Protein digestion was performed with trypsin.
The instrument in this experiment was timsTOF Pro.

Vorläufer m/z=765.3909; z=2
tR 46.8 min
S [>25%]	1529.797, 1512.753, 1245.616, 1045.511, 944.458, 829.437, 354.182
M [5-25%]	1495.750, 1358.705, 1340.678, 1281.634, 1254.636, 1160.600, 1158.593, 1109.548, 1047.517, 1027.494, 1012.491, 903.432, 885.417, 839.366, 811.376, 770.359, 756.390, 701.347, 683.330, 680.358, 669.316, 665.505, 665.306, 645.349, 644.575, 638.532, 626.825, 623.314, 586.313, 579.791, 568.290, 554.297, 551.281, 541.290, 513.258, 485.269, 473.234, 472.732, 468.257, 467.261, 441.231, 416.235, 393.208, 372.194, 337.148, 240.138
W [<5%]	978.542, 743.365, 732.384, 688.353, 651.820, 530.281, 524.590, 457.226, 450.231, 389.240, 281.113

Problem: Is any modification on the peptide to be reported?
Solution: The answer is no.

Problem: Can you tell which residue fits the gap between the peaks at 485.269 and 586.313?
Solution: gap=101.044; residue=threonine (T); residue mass=101.048

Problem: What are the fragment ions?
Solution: b4-H2O+ (354.18); b4+ (372.19); y3+ (389.24); b5-H2O+ (467.26); y9++ (472.73); b5+ (485.27); y11++ (579.79); b6+ (586.31); y12++ (623.31); y6+ (645.35); b7-H2O+ (683.33); b7+ (701.35); y7+ (732.38); precursor-H2O++ (756.39); y8+ (829.44); b9+ (885.42); y9+ (944.46); b11+ (1027.49); y10+ (1045.51); y11+ (1158.59); y12+ (1245.62); b13+ (1254.64); y13-H2O+ (1340.68); y13+ (1358.71)

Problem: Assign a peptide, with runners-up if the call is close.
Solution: {"GNLSLTDPSAANIEK": "99%"}

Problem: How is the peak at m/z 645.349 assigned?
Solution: The peak at m/z 645.349 is the ion y6+, which here means the last 6 residues (AANIEK), charge 1+.

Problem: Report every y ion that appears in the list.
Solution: y3, y6, y7, y8, y9, y10, y11, y12 and y13.